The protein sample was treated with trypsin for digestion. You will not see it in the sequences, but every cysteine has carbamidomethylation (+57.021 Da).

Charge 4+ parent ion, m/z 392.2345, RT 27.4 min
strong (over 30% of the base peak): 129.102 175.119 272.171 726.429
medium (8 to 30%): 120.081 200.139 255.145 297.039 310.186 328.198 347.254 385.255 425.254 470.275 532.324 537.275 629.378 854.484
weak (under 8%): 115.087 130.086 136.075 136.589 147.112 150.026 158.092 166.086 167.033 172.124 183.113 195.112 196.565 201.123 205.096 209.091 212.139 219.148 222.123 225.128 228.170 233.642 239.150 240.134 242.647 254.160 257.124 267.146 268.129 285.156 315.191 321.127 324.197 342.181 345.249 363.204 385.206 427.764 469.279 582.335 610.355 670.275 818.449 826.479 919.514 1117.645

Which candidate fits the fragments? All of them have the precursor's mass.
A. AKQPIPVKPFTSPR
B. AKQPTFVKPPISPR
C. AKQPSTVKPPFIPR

The answer is C, AKQPSTVKPPFIPR.

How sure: very strong
Annotation: Imm-F at 120.081 | y2++ at 136.589 | y1-NH3 at 158.092 | y1 at 175.119 | b2-NH3 at 183.113 | PP internal at 195.112 | b2 at 200.139 | TV internal at 201.123 | VK internal at 228.170 | y2-H2O at 254.160 | y2-NH3 at 255.145 | y2 at 272.171 | b3-H2O at 310.186 | y5++ at 315.191 | b3 at 328.198 | PPF internal at 342.181 | PSTV internal at 385.206 | y3 at 385.255 | b4 at 425.254 | y7++ at 427.764 | b9++ at 469.279 | KPPF internal at 470.275 | y4 at 532.324 | b11-H2O++ at 582.335 | PSTVKP internal at 610.355 | y5 at 629.378 | y6 at 726.429